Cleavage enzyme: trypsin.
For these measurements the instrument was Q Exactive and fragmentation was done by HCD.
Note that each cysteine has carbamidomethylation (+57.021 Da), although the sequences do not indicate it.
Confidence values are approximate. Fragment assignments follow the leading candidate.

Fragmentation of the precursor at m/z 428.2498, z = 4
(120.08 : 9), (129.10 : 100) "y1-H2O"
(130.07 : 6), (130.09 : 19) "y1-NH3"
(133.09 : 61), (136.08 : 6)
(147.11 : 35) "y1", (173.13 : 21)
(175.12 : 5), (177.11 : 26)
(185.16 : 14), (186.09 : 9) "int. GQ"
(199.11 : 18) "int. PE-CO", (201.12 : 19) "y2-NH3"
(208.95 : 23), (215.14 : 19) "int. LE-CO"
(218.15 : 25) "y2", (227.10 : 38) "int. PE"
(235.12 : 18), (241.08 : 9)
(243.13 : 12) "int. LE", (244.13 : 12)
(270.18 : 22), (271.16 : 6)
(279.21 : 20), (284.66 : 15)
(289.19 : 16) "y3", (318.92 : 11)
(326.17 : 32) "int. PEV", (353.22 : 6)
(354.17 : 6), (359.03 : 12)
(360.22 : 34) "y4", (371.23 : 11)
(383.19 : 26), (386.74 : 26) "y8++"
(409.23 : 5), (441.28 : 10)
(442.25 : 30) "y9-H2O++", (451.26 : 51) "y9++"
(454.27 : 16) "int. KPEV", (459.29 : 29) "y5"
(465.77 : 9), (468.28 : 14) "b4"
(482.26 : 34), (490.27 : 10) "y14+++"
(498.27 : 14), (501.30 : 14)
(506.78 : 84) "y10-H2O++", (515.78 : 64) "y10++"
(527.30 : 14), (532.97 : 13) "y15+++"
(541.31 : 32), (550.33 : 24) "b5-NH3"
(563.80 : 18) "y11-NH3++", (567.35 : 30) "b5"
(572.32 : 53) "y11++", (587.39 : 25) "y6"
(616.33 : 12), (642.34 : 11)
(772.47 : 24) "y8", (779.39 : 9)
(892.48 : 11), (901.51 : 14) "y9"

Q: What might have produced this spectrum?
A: LKPEVLEEGQKVAAAK
Probability correct: 0.99
Next best: none found

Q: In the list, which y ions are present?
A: y1, y2, y3, y4, y5, y6, y8, y9, y10, y11, y14 and y15.